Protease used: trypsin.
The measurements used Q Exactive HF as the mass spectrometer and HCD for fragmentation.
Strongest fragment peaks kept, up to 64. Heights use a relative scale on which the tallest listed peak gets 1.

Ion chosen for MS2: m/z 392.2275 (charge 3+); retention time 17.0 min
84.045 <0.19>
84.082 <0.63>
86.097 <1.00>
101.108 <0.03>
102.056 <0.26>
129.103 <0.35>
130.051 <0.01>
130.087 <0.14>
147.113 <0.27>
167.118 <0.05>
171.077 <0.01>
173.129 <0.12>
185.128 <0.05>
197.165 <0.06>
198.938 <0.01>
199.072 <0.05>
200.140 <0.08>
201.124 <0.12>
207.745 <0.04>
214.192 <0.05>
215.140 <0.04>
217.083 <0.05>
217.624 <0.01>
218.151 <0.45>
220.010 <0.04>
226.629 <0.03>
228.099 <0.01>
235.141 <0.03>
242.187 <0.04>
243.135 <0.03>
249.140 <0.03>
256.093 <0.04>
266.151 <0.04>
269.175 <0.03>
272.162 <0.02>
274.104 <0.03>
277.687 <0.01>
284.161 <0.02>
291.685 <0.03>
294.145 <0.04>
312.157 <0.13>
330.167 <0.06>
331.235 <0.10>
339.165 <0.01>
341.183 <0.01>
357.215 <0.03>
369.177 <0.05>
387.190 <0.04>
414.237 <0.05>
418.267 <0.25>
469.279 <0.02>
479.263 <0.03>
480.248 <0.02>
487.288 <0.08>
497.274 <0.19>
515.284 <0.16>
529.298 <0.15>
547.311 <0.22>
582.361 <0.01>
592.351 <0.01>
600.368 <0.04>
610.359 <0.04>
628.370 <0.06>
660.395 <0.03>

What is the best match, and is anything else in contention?
KLDGTLESLAK (99%)

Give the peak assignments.
  84.05 imm E-H2O
  84.08 imm K-NH3
  86.10 imm L/I
  101.11 a1
  102.06 imm E
  129.10 y1-H2O
  130.09 y1-NH3
  147.11 y1
  185.13 int(LA)
  199.07 int(ES-H2O)
  200.14 y2-H2O
  201.12 y2-NH3
  214.19 a2
  215.14 int(TL)
  217.08 int(ES)
  218.15 y2
  242.19 b2
  243.14 int(LE)
  249.14 b5-H2O(2+)
  256.09 int(DGT-H2O)
  272.16 int(GTL)
  274.10 int(DGT)
  312.16 int(LES-H2O)
  330.17 int(LES)
  331.24 y3
  357.22 b3
  387.19 int(LDGT)
  414.24 b4
  418.27 y4
  479.26 b9(2+)
  487.29 a5
  497.27 b5-H2O
  515.28 b5
  529.30 y5-H2O
  547.31 y5
  610.36 b6-H2O
  628.37 b6
  660.40 y6

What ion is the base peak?
m/z 86.097 = imm L/I; the immonium ion of leucine or isoleucine.

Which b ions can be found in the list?
b2, b3, b4, b5, b6 and b9.